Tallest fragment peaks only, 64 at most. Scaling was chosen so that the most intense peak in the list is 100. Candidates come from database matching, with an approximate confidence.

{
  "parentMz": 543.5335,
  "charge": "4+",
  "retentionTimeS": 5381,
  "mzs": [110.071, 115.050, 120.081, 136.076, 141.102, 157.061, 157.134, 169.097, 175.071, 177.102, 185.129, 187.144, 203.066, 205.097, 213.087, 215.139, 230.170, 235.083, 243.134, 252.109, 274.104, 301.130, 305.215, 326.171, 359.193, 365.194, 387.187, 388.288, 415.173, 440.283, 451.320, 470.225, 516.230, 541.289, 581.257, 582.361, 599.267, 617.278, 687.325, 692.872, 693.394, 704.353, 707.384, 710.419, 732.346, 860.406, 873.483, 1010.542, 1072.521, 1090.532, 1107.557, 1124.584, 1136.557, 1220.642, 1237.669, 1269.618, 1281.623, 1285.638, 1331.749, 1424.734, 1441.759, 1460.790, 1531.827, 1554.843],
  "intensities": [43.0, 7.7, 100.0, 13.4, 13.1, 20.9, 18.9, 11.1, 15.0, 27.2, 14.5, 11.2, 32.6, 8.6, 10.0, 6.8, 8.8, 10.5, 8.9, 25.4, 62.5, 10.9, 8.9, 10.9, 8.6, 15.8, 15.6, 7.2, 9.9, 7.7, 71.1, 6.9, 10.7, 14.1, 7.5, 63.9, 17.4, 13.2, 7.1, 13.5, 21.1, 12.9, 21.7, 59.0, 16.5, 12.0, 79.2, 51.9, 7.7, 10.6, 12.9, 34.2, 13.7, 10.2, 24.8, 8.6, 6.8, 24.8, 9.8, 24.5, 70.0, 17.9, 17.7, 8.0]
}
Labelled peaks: 110.07 imm H; 120.08 imm F; 136.08 imm Y; 157.13 internal AL-CO; 175.07 a2; 177.10 internal GF-CO; 185.13 internal AL; 187.14 internal TL-CO; 203.07 b2; 205.10 internal GF; 215.14 internal TL; 243.13 internal LE; 252.11 internal NH; 274.10 b3; 301.13 internal HY; 305.22 whole tag; 359.19 a4; 365.19 internal LNH; 387.19 b4; 415.17 internal NHY; 451.32 y1; 516.23 b5; 582.36 y2; 599.27 b6-H2O; 617.28 b6; 692.87 y8^2+; 693.39 y3-NH3; 710.42 y3; 873.48 y4; 1010.54 y5; 1107.56 y6-NH3; 1124.58 y6; 1220.64 y7-NH3; 1237.67 y7; 1281.62 b12-NH3; 1424.73 y9-NH3; 1441.76 y9; 1554.84 y10
Proposed peptide: SDALETLGFLNHYQMK[TMTpro] (almost certain, 99%)
PTMs: a TMTpro tag on K16 | Calculated mass: 2170.1053 Da | Backbone bonds with an ion: 14 of 15 | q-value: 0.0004 | Measured neutral mass: 2170.105 Da

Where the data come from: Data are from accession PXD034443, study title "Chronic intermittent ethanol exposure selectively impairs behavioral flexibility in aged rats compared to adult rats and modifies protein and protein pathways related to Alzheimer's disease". Material from Rattus norvegicus was analysed. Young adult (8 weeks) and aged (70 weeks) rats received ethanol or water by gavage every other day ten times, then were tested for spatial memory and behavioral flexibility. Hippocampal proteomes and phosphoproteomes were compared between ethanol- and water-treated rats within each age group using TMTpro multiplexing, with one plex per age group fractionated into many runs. Experimental condition: material: hippocampus; time: young adult (8 weeks old at start); tmt mix: ethanol gavage and water gavage rats; fraction: 3. Peptides were generated by digestion with trypsin. Source instrument: Q Exactive HF.